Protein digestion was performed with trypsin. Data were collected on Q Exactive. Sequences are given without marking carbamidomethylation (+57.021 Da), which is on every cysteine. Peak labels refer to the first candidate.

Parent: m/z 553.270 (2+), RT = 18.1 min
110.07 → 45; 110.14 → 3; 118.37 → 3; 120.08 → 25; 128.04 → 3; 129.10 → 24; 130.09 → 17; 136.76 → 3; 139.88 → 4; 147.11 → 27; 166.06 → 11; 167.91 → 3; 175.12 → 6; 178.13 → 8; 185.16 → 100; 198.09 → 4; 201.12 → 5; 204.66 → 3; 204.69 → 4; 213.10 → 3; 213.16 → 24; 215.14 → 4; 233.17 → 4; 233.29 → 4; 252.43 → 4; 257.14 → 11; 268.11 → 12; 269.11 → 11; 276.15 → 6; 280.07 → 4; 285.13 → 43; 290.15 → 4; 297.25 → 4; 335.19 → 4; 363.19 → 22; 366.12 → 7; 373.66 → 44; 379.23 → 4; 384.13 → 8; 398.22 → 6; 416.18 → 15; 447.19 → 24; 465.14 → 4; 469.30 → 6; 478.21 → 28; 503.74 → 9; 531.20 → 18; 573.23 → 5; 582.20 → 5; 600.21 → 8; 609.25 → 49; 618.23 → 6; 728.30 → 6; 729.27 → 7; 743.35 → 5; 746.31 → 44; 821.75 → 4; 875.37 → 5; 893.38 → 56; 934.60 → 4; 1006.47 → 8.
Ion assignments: 147.11 is y1, 276.15 is y2, 363.19 is y3, 478.21 is y4, 609.25 is y5, 746.31 is y6, 373.66 is y6^2+, 893.38 is y7, 447.19 is y7^2+, 1006.47 is y8, 503.74 is y8^2+, 213.16 is b2, 743.35 is b6, 129.10 is y1-H2O, 130.09 is y1-NH3, 728.30 is y6-H2O, 875.37 is y7-H2O, 185.16 is a2, 257.14 is int FH-CO, 269.11 is int HM, 285.13 is int FH, 384.13 is int HMD, 398.22 is int IFH, 416.18 is int FHM, 531.20 is int FHMD, 110.07 is immonium H, 120.08 is immonium F
Proposed sequence: VIFHMDSEK 0.99
Mods: none
Elemental formula: C49H76N12O15S
Theoretical neutral mass: 1104.5274 Da
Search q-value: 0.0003
Neutral mass: 1104.525 Da